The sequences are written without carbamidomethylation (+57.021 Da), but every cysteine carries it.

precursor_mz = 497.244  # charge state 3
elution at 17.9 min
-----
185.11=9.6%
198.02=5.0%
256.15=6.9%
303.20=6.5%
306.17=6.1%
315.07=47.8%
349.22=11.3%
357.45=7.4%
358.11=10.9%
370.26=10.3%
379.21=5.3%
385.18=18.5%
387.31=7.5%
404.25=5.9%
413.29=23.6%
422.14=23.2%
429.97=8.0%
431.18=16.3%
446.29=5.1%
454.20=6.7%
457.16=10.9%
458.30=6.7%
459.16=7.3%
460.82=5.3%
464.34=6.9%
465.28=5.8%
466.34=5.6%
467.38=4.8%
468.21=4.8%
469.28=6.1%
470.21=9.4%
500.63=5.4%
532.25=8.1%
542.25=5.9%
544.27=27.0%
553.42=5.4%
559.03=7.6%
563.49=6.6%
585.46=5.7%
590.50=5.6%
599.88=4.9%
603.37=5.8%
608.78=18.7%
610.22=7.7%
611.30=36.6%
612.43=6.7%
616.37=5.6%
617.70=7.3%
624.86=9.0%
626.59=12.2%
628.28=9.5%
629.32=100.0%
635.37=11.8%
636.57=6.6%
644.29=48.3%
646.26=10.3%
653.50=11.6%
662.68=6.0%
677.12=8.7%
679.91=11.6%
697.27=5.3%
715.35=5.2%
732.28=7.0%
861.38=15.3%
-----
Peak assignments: 185.11 (b2); 256.15 (b3); 303.20 (y2); 315.07 (y5^2 or b7-H2O^2); 358.11 (b8-H2O^2); 379.21 (y6^2); 385.18 (b4); 413.29 (y3-H2O); 422.14 (b9-H2O^2); 431.18 (y3); 454.20 (b5-H2O); 532.25 (y4); 544.27 (y10-H2O^2); 553.42 (y10^2); 608.78 (y11-H2O^2); 611.30 (y5-H2O); 612.43 (y5-H2O M+1); 628.28 (b7-H2O); 629.32 (y5); 644.29 (y12-H2O^2); 646.26 (b7); 653.50 (y12^2); 679.91 (y13-H2O^2); 715.35 (b8-H2O); 861.38 (b9)
Top hit: LAAESSSSQPTQQR
Certainty: 0.99
Runners-up: none
Molecular formula: C59H100N20O25

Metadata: Organisms in this study: Mus musculus and Rattus norvegicus. The sample: method: Orbitrap Elite, nanoLC-MS/MS, CID top-10, positive; genotype: wild type; treatment: affinity purification with anti-GluA1-4 antibody mix. The proteins had been digested by trypsin. The experiment used CID for fragmentation. The fragment scans are low resolution (about ±0.5 m/z).